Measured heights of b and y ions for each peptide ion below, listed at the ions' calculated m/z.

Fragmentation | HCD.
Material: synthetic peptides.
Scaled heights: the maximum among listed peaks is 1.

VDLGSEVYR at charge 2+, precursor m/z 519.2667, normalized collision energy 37
175.119 : 0.24 = y1
215.103 : 0.34 = b2
327.166 : 0.01 = y5(2+)
328.187 : 0.01 = b3
338.182 : 0.11 = y2
385.208 : 0.01 = b4
412.219 : 0.01 = y7(2+)
437.251 : 0.21 = y3
566.293 : 0.13 = y4
601.283 : 0.01 = b6
653.325 : 0.29 = y5
710.347 : 1.00 = y6
823.431 : 0.51 = y7
938.458 : 0.33 = y8

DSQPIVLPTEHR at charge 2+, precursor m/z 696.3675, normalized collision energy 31
175.119 : 0.32 = y1
203.066 : 0.14 = b2
312.178 : 0.45 = y2
331.125 : 0.20 = b3
428.178 : 0.13 = b4
531.309 : 0.14 = y9(2+)
541.262 : 0.12 = b5
542.268 : 0.06 = y4
639.321 : 0.91 = y5
640.330 : 0.37 = b6
752.405 : 0.78 = y6
753.414 : 0.31 = b7
851.473 : 0.57 = y7
964.557 : 0.10 = y8
1061.610 : 1.00 = y9

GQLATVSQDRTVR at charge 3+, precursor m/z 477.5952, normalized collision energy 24
175.119 : 0.01 = y1
186.087 : 0.34 = b2
266.172 : 0.01 = y4(2+)
299.171 : 0.08 = b3
323.685 : 0.01 = y5(2+)
370.208 : 0.02 = b4
375.235 : 0.01 = y3
387.714 : 0.01 = y6(2+)
431.230 : 0.05 = y7(2+)
471.256 : 0.01 = b5
480.765 : 0.09 = y8(2+)
531.289 : 0.35 = y9(2+)
531.336 : 0.02 = y4
566.807 : 0.80 = y10(2+)
623.349 : 1.00 = y11(2+)
628.833 : 0.01 = b12(2+)

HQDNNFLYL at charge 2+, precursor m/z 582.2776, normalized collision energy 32
132.102 : 0.15 = y1
266.125 : 0.18 = b2
295.165 : 0.56 = y2
305.122 : 0.18 = b5(2+)
378.657 : 0.09 = b6(2+)
495.195 : 0.10 = b4
609.238 : 0.95 = b5
756.306 : 1.00 = b6
869.390 : 0.68 = b7
1032.453 : 0.05 = b8

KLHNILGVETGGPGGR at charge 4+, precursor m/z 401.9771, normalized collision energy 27
127.087 : 0.08 = b3(3+)
175.119 : 0.06 = y1
193.611 : 1.00 = y4(2+)
222.122 : 0.19 = y5(2+)
232.140 : 0.05 = y2
242.186 : 0.01 = b2
247.148 : 0.02 = b4(2+)
250.632 : 0.02 = y6(2+)
289.162 : 0.72 = y3
301.156 : 0.03 = y7(2+)
303.690 : 0.05 = b5(2+)
360.232 : 0.06 = b6(2+)
379.245 : 0.05 = b3
386.215 : 0.84 = y4
388.224 : 0.02 = b11(3+)
388.742 : 0.21 = b7(2+)
438.277 : 0.64 = b8(2+)
443.236 : 0.33 = y5
493.288 : 0.04 = b4
500.258 : 0.47 = y6
500.265 : 0.47 = y11(2+)
502.798 : 0.25 = b9(2+)
553.322 : 0.03 = b10(2+)
581.833 : 0.02 = b11(2+)
601.305 : 0.13 = y7
606.372 : 0.08 = b5
610.343 : 0.02 = b12(2+)
719.456 : 0.06 = b6
730.348 : 0.02 = y8
776.478 : 0.18 = b7
875.546 : 0.11 = b8
1004.589 : 0.02 = b9

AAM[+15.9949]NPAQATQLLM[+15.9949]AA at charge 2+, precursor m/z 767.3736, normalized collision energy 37
143.081 : 0.18 = b2
161.092 : 0.26 = y2
290.117 : 0.63 = b3
308.127 : 1.00 = y3
404.160 : 0.38 = b4
421.212 : 0.16 = y4
501.213 : 0.19 = b5
572.250 : 0.35 = b6
700.308 : 0.51 = b7
771.345 : 0.53 = b8
872.393 : 0.15 = b9
1000.452 : 0.57 = b10
1113.536 : 0.23 = b11

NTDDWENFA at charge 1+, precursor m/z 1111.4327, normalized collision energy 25
216.098 : 0.18 = b2
446.152 : 0.45 = b4
632.231 : 0.52 = b5
761.274 : 0.81 = b6
875.317 : 0.44 = b7
1022.385 : 1.00 = b8

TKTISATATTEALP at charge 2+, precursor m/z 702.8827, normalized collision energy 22
116.071 : 1.00 = y1
229.155 : 0.20 = y2
230.150 : 0.07 = b2
300.192 : 0.01 = y3
331.198 : 0.01 = b3
444.282 : 0.03 = b4
531.314 : 0.02 = b5
553.290 : 0.13 = b11(2+)
588.809 : 0.65 = b12(2+)
602.351 : 0.06 = b6
645.351 : 0.74 = b13(2+)
702.367 : 0.97 = y7
703.398 : 0.85 = b7
774.436 : 0.04 = b8
803.415 : 0.01 = y8
875.483 : 0.03 = b9
976.531 : 0.01 = b10
1105.573 : 0.04 = b11
1176.611 : 0.41 = b12
1289.695 : 0.66 = b13

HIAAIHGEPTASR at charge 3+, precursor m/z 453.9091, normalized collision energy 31
175.119 : 0.08 = y1
251.150 : 0.35 = b2
262.151 : 0.02 = y2
266.148 : 0.14 = y5(2+)
322.187 : 0.42 = b3
333.188 : 0.06 = y3
350.698 : 0.31 = b7(2+)
393.224 : 0.40 = b4
415.219 : 0.27 = b8(2+)
427.709 : 0.49 = y8(2+)
434.236 : 0.12 = y4
463.746 : 0.01 = b9(2+)
484.251 : 0.08 = y9(2+)
506.309 : 0.45 = b5
514.270 : 0.08 = b10(2+)
519.770 : 0.05 = y10(2+)
531.289 : 1.00 = y5
555.289 : 0.28 = y11(2+)
611.831 : 0.13 = y12(2+)
660.331 : 0.12 = y6
717.353 : 0.87 = y7
829.432 : 0.02 = b8
854.411 : 0.20 = y8
967.496 : 0.02 = y9
1038.533 : 0.01 = y10

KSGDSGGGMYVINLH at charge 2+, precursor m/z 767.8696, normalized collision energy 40
156.077 : 1.00 = y1
269.161 : 0.15 = y2
383.204 : 0.06 = y3
388.183 : 0.02 = b4
496.288 : 0.03 = y4
646.279 : 0.03 = b8
777.320 : 0.09 = b9
940.383 : 0.08 = b10
1039.451 : 0.06 = b11

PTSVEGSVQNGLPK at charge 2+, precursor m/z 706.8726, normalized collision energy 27
147.113 : 0.24 = y1
199.108 : 0.49 = b2
244.166 : 1.00 = y2
286.140 : 0.25 = b3
385.208 : 0.25 = b4
414.271 : 0.08 = y4
514.251 : 0.49 = b5
528.314 : 0.10 = y5
656.373 : 0.26 = y6
755.441 : 0.16 = y7
842.473 : 0.20 = y8
899.495 : 0.87 = y9
1028.537 : 0.81 = y10
1127.605 : 0.18 = y11
1169.580 : 0.20 = b12
1214.638 : 0.61 = y12

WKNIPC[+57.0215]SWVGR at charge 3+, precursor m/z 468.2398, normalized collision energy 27
158.094 : 0.01 = b2(2+)
166.108 : 0.02 = y3(2+)
175.119 : 0.08 = y1
215.116 : 0.02 = b3(2+)
232.140 : 0.27 = y2
259.148 : 0.03 = y4(2+)
302.664 : 0.05 = y5(2+)
315.182 : 0.08 = b2
320.184 : 0.09 = b5(2+)
331.209 : 0.59 = y3
382.679 : 0.02 = y6(2+)
400.200 : 0.03 = b6(2+)
429.224 : 0.11 = b3
431.205 : 0.72 = y7(2+)
443.716 : 0.01 = b7(2+)
517.288 : 0.55 = y4
542.309 : 0.27 = b4
604.320 : 1.00 = y5
608.816 : 0.20 = y10(2+)
764.351 : 0.33 = y6
799.392 : 0.03 = b6
861.404 : 0.19 = y7
886.424 : 0.06 = b7
974.488 : 0.02 = y8
1072.503 : 0.01 = b8
1088.531 : 0.01 = y9

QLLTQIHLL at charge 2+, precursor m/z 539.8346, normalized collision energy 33
132.102 : 0.27 = y1
242.150 : 0.45 = b2
245.186 : 0.61 = y2
355.234 : 0.10 = b3
382.245 : 1.00 = y3
495.329 : 0.40 = y4
623.388 : 0.25 = y5
724.435 : 0.92 = y6
837.519 : 0.66 = y7

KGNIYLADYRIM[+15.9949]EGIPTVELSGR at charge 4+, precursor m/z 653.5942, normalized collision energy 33
175.119 : 0.11 = y1
186.124 : 0.02 = b2
216.632 : 0.02 = y4(2+)
232.140 : 0.13 = y2
300.167 : 0.06 = b3
319.172 : 0.45 = y3
330.687 : 0.03 = y6(2+)
345.203 : 0.02 = b6(2+)
380.721 : 0.02 = b7(2+)
381.211 : 0.01 = y7(2+)
413.251 : 0.18 = b4
429.738 : 0.95 = y8(2+)
432.257 : 0.60 = y4
561.299 : 1.00 = y5
576.314 : 0.26 = b5
597.817 : 0.07 = b10(2+)
654.359 : 0.20 = b11(2+)
660.367 : 0.68 = y6
689.398 : 0.18 = b6
727.373 : 0.02 = b19(3+)
727.877 : 0.14 = b12(2+)
760.435 : 0.08 = b7
761.415 : 0.52 = y7
771.403 : 0.26 = y20(3+)
787.422 : 0.04 = y14(2+)
792.398 : 0.11 = b13(2+)
820.909 : 0.84 = b14(2+)
858.468 : 0.74 = y8
868.954 : 0.05 = y15(2+)
875.462 : 0.21 = b8
877.451 : 0.77 = b15(2+)
976.501 : 0.07 = b17(2+)
1038.526 : 0.02 = b9